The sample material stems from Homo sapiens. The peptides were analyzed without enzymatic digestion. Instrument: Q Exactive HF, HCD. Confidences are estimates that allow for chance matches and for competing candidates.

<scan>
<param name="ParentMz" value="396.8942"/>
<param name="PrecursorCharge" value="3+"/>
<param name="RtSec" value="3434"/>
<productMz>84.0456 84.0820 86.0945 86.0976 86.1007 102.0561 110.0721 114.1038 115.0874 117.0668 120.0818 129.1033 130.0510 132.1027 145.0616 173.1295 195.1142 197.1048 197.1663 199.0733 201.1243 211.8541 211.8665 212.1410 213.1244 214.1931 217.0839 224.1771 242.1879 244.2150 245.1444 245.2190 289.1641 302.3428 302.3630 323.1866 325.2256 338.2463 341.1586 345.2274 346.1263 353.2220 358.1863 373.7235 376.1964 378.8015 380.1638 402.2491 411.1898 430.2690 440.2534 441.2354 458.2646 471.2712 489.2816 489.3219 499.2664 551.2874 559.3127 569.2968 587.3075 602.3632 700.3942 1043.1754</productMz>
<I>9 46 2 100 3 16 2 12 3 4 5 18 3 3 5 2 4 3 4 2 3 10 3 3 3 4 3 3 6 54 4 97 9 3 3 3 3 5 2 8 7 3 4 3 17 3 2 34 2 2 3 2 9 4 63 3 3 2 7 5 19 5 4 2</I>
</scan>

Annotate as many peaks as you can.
{"y1": 132.1027, "y3": 345.2274, "y4": 402.2491, "y5": 489.2816, "y5++": 245.1444, "y6": 602.3632, "b2": 242.1879, "b4": 458.2646, "b5": 587.3075, "b6": 700.3942, "y5-H2O": 471.2712, "b2-H2O": 224.1771, "b4-H2O": 440.2534, "b4-NH3": 441.2354, "b5-H2O": 569.2968, "a2": 214.1931, "a4": 430.2690, "a5": 559.3127, "int SEE": 346.1263, "int SGGR": 358.1863, "Imm-E-H2O": 84.0456, "Imm-K-NH3": 84.0820, "Imm-L/I": 86.0976, "Imm-E": 102.0561}

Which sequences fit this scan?
KLSEELSGGRL
Confidence: very strong